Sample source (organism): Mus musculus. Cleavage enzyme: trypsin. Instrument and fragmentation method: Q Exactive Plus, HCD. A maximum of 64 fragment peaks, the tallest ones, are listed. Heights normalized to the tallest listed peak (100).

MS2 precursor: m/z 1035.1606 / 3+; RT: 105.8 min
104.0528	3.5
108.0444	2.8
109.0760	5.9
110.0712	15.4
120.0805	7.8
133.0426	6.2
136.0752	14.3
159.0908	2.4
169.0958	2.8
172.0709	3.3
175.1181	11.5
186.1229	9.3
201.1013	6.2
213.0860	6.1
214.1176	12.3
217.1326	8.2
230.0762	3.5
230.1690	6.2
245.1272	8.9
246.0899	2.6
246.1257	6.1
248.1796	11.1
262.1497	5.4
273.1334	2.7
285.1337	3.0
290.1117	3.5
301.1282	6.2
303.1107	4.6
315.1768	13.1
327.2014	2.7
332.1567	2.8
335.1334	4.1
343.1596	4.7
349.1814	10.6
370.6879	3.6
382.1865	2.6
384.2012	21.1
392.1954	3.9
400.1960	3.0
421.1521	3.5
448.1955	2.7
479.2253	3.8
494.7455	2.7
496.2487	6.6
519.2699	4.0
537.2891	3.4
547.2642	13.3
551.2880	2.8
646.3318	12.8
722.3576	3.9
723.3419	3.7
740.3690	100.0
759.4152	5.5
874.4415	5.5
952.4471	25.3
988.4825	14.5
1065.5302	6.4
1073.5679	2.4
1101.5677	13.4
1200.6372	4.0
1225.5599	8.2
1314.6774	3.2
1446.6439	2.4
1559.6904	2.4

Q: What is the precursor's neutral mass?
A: First m/z − 1.00728, then × 3: 3102.460 Da.

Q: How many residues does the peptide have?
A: 26 amino acid residues.

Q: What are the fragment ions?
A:
175.1181	y1
262.1497	y2
349.1814	y3
496.2487	y4
740.3690	y6
370.6879	y6^2
952.4471	y8
1065.5302	y9
1225.5599	y10
1559.6904	y13
384.2012	b3
547.2642	b4
646.3318	b5
759.4152	b6
874.4415	b7
988.4825	b8
494.7455	b8^2
1101.5677	b9
551.2880	b9^2
1200.6372	b10
1314.6774	b11
332.1567	y3-NH3
479.2253	y4-NH3
722.3576	y6-H2O
519.2699	a4
1073.5679	a9
172.0709	internal NG
186.1229	internal VN-CO
213.0860	internal PD
214.1176	internal VN
217.1326	internal PF-CO
230.0762	internal DN
245.1272	internal PF
246.0899	internal MN
273.1334	internal HY-CO
285.1337	internal FH
301.1282	internal HY
303.1107	internal MNG
327.2014	internal NLV
335.1334	internal NGY
343.1596	internal LDN
392.1954	internal PFF
400.1960	internal HYV
448.1955	internal FHY
104.0528	Imm-M
110.0712	Imm-H
120.0805	Imm-F
133.0426	Imm-C(cam)
136.0752	Imm-Y

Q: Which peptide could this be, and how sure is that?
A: VFHYVLDNLVNVMNGYC(cam)LPDPFFSSR - firm